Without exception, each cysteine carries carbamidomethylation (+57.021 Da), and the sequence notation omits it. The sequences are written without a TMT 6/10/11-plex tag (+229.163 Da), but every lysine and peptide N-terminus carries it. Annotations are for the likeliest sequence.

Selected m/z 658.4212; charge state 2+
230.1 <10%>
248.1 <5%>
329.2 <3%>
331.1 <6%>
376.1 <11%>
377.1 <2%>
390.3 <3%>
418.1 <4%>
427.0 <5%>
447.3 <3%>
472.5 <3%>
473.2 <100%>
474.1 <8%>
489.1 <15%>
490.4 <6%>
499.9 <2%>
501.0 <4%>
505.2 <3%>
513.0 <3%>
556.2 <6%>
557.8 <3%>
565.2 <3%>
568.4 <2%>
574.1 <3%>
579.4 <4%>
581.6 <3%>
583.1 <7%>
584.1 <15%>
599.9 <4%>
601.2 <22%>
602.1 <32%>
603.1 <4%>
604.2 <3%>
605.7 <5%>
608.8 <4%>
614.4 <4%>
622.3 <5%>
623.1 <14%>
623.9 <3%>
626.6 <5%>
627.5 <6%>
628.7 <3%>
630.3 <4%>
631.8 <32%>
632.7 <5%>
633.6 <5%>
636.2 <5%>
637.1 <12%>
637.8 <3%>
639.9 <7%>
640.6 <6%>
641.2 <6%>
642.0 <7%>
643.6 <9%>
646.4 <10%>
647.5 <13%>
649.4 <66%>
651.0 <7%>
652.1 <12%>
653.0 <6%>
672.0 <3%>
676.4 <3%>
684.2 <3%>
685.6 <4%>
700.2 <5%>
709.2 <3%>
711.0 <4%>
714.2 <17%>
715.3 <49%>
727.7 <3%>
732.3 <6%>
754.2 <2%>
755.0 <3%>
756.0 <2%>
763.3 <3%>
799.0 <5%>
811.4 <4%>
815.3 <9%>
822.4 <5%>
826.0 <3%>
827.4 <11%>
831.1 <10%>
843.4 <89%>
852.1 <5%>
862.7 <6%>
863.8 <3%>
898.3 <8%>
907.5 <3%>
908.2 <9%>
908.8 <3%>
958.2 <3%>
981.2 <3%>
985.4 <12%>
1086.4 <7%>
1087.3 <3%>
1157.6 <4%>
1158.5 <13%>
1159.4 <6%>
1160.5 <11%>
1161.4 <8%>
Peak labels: y1 at 376.1 | y2 at 473.2 | y3 at 601.2 | y4 at 714.2 | y5 at 827.4 | y6 at 898.3 | y7 at 985.4 | b1 at 331.1 | b2 at 418.1 | b3 at 489.1 | b4 at 602.1 | b5 at 715.3 | b6 at 843.4 | b4-H2O or y3-NH3 at 584.1 | parent-H2O++ at 649.4 | y1 isotope at 377.1 | y2 isotope at 474.1 | b4 isotope at 603.1
Match: TSALLQPK
How sure: 99%
Mods: only the fixed ones
Chemical formula: C54[13C]8H108N12[15N]2O16
Error: +0.1 ppm
Backbone bonds with an ion: 7 of 7
Protein match: PH domain leucine-rich repeat-containing protein phosphatase 1 (Phlpp1, Q8CHE4)
Species: Mus musculus
Residues the ladder does not order: none

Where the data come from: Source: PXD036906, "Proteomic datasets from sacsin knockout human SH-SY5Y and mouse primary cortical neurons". The specimen is from Mus musculus. The digesting enzyme was trypsin. Fragmentation was done with CID. Fragment m/z values are accurate only to about 0.5.